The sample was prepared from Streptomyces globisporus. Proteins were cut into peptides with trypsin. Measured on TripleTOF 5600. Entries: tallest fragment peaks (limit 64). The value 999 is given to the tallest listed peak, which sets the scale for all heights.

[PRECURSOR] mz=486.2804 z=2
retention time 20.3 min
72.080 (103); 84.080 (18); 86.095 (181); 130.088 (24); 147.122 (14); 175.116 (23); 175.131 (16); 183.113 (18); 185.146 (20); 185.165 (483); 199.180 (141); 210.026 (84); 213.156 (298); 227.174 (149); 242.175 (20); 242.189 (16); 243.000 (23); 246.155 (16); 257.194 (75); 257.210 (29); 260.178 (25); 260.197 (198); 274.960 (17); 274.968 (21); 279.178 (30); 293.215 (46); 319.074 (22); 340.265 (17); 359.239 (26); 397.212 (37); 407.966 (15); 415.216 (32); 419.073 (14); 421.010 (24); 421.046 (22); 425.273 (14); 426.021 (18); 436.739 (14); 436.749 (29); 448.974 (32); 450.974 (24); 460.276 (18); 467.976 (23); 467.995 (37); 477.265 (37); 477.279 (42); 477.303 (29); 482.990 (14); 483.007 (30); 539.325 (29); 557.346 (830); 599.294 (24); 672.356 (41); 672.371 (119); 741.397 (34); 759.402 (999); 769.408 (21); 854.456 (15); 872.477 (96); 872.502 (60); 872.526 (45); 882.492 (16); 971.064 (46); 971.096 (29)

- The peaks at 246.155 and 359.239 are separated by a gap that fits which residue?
  The peaks are 113.084 apart, matching leucine or isoleucine (L/I) with residue mass 113.084.

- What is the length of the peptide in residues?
  Residues: 9.

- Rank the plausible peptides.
  #1 VLSDPTIAR [secure]

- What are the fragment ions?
  175.116: y(1) | 246.155: y(2) | 359.239: y(3) | 557.346: y(5) | 279.178: y(5)^2 | 672.371: y(6) | 759.402: y(7) | 872.477: y(8) | 436.749: y(8)^2 | 213.156: b(2) | 415.216: b(4) | 539.325: y(5)-H2O | 741.397: y(7)-H2O | 854.456: y(8)-H2O | 397.212: b(4)-H2O | 185.165: a(2) | 477.279: parent-H2O^2 | 72.080: Imm-V | 86.095: Imm-L/I

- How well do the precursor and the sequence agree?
  We calculate m/z 486.2796, so the error is +1.5 ppm.

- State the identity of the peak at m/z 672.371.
  m/z 672.371 corresponds to y(6), i.e. the last 6 residues (DPTIAR), charge 1+.

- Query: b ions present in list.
  b2 and b4.